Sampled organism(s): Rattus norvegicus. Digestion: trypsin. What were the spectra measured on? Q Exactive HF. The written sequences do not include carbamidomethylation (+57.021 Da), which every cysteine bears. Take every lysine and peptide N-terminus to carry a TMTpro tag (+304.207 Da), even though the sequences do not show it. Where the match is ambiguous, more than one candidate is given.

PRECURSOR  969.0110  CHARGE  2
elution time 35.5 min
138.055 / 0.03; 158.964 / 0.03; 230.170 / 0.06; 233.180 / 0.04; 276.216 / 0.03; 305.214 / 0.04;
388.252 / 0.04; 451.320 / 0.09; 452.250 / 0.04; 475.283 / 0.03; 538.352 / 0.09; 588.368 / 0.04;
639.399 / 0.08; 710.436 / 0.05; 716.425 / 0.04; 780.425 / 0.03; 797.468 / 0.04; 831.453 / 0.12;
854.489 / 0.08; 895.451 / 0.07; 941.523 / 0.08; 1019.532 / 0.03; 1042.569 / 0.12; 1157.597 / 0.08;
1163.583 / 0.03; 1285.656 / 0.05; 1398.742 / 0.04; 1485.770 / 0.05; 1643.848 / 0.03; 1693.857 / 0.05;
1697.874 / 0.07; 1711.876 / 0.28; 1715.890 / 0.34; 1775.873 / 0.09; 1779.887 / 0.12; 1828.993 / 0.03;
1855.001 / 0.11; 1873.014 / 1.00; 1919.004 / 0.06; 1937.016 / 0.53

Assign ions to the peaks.
451.320 y1 +K; 538.352 y2 +S; 639.399 y3 +T; 710.436 y4 +A; 797.468 y5 +S; 854.489 y6 +G; 941.523 y7 +S; 1042.569 y8 +T; 1157.597 y9 +D; 1285.656 y10 +Q; 1398.742 y11 +L; 1485.770 y12 +S; 452.250 b1 +M(+15.99); 780.425 b4 +SLQ; 895.451 b5 +D; 475.283 b2-CH4SO; 588.368 b3-CH4SO; 716.425 b4-CH4SO; 831.453 b5-CH4SO; 1019.532 b7-CH4SO; 1163.583 b9-CH4SO; 1937.016 precursor; 305.214 tag ion

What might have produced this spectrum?
- M(+15.99)SLQDTSGSATSK (high, 99%)